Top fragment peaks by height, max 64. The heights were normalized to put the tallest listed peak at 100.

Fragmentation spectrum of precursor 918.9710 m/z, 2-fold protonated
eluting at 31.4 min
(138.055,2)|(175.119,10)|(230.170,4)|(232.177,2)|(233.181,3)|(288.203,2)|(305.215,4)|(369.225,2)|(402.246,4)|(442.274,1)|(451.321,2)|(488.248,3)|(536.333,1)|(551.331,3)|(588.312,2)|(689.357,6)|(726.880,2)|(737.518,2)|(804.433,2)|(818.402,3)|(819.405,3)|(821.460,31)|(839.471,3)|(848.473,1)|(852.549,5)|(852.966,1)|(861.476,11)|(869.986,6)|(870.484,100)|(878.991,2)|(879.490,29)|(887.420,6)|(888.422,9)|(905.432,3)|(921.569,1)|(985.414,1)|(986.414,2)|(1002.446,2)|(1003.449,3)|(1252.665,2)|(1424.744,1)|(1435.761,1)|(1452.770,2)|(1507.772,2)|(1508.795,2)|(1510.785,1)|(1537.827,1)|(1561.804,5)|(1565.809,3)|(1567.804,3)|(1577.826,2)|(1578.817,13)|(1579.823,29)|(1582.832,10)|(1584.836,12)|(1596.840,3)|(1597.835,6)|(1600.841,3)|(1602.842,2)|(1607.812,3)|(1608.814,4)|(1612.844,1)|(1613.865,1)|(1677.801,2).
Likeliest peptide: [+304.2071]-K[+304.2071]DS[+79.9663]ETGENIR
Probability: 0.90
Competing matches: n/a
Modified residues: a TMTpro tag on the N-terminus, a TMTpro tag on K1 and phosphorylation on S3
Formula: C61[13C]14H128N17[15N]4O29P
Theoretical neutral mass: 1835.9276 Da
Mass error: -0.1 ppm
Explained intensity: 14%
Bonds covered: 8 of 9
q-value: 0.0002
Taxon: Homo sapiens
What each peak is: 175.119 = y1; 288.203 = y2; 305.215 = intact tag; 402.246 = y3; 588.312 = y5; 689.357 = y6; 737.518 = b1; 818.402 = y7; 852.549 = b2; 869.986 = p-H3PO4++; 887.420 = y8-H3PO4; 921.569 = b3-H3PO4; 985.414 = y8; 1002.446 = y9-H3PO4

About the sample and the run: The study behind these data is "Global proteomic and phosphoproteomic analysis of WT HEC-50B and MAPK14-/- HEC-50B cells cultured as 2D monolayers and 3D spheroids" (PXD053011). The biological source of the sample is Homo sapiens. Recorded for this sample: strain: HEC-50B; material: cells; time: 12 days culture; extract: phosphopeptides (Fe-NTA enrichment); mixed conditions: wild type and MAPK14 knockout, 2D monolayer and 3D spheroid; fraction: 4. For digestion, trypsin was used. Fragmentation was carried out by HCD, with Orbitrap Exploris 480 as the instrument.